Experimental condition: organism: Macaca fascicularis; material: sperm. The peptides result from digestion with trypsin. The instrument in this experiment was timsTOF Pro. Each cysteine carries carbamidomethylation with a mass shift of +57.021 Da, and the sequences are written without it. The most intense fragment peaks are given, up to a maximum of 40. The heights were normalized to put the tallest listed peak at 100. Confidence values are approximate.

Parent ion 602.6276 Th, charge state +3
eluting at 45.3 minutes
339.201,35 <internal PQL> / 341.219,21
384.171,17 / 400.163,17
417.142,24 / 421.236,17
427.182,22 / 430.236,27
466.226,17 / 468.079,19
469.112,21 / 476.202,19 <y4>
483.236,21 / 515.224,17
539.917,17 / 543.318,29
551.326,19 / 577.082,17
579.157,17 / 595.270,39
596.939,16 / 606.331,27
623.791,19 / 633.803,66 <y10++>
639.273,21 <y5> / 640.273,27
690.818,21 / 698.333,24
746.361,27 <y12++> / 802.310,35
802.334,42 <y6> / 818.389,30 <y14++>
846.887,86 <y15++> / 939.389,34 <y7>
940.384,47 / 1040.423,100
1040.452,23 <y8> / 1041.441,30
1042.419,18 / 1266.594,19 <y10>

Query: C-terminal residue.
Arginine (R).

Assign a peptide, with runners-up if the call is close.
IGSGPQLLTHYYDDAR 0.99

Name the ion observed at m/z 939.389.
m/z 939.389 corresponds to y7, i.e. the last 7 residues (HYYDDAR), charge 1+.